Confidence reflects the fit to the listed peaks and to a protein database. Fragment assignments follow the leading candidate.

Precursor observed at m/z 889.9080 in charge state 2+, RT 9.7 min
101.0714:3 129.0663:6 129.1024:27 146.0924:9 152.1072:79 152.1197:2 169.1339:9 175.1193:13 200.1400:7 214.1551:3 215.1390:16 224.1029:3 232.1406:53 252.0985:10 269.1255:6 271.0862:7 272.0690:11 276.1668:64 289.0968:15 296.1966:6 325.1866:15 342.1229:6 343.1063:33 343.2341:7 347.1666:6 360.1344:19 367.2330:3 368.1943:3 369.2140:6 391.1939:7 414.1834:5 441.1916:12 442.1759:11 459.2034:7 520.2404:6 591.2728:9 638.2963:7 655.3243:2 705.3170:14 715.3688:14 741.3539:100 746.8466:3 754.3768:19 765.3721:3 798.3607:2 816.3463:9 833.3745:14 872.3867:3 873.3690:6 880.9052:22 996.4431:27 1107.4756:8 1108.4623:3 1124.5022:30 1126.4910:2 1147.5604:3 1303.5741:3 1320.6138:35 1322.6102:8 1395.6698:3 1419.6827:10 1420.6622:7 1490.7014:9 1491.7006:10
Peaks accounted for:
101.0714: a1
175.1193: y1
271.0862: b2-H2O
272.0690: b2-NH3
276.1668: y2
289.0968: b2
296.1966: internal VK[Crotonyl]
325.1866: internal K[Crotonyl]Q
342.1229: b3-H2O
343.1063: b3-NH3
360.1344: b3
367.2330: internal AVK[Crotonyl]
391.1939: y3
441.1916: b4-H2O
442.1759: b4-NH3
459.2034: b4
520.2404: y4
591.2728: y5
638.2963: b5-NH3
655.3243: b5
705.3170: y6
765.3721: b6-H2O
816.3463: y7-NH3
833.3745: y7
880.9052: precursor-H2O++
996.4431: y8
1107.4756: y9-NH3
1124.5022: y9
1320.6138: y10
1419.6827: y11
Assignment: QC[Carbamidomethyl]AVK[Crotonyl]QYQNAEDTR
Posterior probability: 99%
Lower-ranked matches: none close
Modifications: carbamidomethylation on C2 and crotonylation on K5; Matched intensity: 49%; Cleavages seen: 12 of 13; Source protein: NADH-quinone oxidoreductase subunit G (nuoG, Q8XCX2); Location: 47-60; Observed mass: 1777.801 Da; Order taken from the database: Q1-C2

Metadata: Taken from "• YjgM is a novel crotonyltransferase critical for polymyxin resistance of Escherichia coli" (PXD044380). Species: Escherichia coli. Conditions of this sample: material: whole-cell protein; genotype: wild type; extract: crotonyl-lysine peptide enrichment. Protein digestion was performed with trypsin. Spectra were acquired by HCD fragmentation; the instrument was Q Exactive.